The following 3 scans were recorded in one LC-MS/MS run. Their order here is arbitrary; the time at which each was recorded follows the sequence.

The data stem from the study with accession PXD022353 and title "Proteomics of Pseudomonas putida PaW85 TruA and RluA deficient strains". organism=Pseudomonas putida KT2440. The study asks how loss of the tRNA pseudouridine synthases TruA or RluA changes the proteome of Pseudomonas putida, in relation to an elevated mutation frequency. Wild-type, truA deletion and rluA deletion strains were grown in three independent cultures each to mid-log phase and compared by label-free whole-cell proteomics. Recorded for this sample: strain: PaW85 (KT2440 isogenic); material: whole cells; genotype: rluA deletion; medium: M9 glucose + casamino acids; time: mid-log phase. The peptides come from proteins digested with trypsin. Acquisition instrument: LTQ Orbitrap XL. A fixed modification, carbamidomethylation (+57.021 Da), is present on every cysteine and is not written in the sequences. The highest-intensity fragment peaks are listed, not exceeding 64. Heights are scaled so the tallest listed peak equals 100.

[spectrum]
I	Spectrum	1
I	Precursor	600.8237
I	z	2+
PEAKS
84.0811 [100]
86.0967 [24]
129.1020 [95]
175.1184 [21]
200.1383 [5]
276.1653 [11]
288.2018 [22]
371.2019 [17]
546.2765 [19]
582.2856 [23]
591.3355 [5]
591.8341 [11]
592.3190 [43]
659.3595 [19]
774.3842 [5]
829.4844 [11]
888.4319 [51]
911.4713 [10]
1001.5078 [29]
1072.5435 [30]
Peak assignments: y1 +R 175.1184, y4 +FHS 546.2765, y5 +I 659.3595, y6 +D 774.3842, y7 +N 888.4319, y8 +I 1001.5078, y9 +A 1072.5435, b2 +KA 200.1383, p-17(2+) 592.3190, imm(K-17) 84.0811, imm(L/I) 86.0967
Candidate peptides:
#1 KAINDIFHSR (highly likely)
RT (min): 77.3

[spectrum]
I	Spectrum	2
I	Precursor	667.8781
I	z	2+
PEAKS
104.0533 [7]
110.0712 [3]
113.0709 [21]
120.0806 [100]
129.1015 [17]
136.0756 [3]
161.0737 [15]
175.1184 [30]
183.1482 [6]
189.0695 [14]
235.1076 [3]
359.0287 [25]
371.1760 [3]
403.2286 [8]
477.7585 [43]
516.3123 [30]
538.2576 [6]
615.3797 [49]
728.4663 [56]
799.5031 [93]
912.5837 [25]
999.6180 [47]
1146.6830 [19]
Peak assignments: y1 +R 175.1184, y3 +VE 403.2286, y4 +L 516.3123, y5 +V 615.3797, y6 +L 728.4663, y7 +A 799.5031, y8 +L 912.5837, y9 +S 999.6180, y10 +F 1146.6830, b2 +GM 189.0695, a2 161.0737, int(FS) 235.1076, imm(M) 104.0533, imm(F) 120.0806
Candidate peptides:
#1 GMFSLALVLVER (almost certain)
RT (min): 252.3

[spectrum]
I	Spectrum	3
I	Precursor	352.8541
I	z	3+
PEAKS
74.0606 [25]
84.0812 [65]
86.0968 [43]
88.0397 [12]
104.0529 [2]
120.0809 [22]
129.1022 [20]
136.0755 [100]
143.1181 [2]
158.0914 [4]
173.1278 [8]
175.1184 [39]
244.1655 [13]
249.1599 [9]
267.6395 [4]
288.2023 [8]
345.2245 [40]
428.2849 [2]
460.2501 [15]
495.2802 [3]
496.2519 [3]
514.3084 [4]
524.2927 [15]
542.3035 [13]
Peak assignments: y1 +R 175.1184, y2 +I 288.2023, y3 +G 345.2245, y4 +D 460.2501, b4 496.2519, y1-17 158.0914, imm(T) 74.0606, imm(K-17) 84.0812, imm(L/I) 86.0968, imm(D) 88.0397, imm(F) 120.0809, imm(Y) 136.0755
Candidate peptides:
#1 KYFGTDGIR (almost certain)
RT (min): 73.4